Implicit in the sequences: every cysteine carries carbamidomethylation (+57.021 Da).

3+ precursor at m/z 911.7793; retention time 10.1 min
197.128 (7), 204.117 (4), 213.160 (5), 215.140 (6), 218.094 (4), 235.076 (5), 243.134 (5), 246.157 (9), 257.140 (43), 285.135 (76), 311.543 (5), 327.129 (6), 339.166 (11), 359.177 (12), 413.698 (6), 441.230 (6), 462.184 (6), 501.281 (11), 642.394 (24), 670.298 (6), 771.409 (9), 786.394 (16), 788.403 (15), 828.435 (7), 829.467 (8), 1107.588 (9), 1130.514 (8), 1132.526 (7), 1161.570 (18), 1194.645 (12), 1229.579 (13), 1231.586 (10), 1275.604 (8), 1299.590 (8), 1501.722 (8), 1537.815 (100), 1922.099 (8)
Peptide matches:
1) IVSADATIWQM[Oxidation]PGWWM[Oxidation]GEPWIVK (uncertain)
Marked peaks:
197.128 7 unassigned
204.117 4 unassigned
213.160 5 b(2)
215.140 6 unassigned
218.094 4 unassigned
235.076 5 unassigned
243.134 5 unassigned
246.157 9 unassigned
257.140 43 unassigned
285.135 76 unassigned
311.543 5 unassigned
327.129 6 unassigned
339.166 11 unassigned
359.177 12 unassigned
413.698 6 unassigned
441.230 6 unassigned
462.184 6 unassigned
501.281 11 unassigned
642.394 24 y(5)
670.298 6 unassigned
771.409 9 unassigned
786.394 16 unassigned
788.403 15 unassigned
828.435 7 unassigned
829.467 8 unassigned
1107.588 9 unassigned
1130.514 8 unassigned
1132.526 7 unassigned
1161.570 18 y(9)
1194.645 12 unassigned
1229.579 13 unassigned
1231.586 10 unassigned
1275.604 8 unassigned
1299.590 8 unassigned
1501.722 8 y(12)
1537.815 100 unassigned
1922.099 8 unassigned

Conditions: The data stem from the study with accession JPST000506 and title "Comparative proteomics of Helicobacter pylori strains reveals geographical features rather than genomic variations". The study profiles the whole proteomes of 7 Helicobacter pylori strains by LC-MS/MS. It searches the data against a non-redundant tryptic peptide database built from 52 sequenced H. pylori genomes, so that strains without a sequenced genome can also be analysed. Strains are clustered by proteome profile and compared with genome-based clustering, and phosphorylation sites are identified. Recorded for this sample: organism: Helicobacter pylori. Digested with trypsin.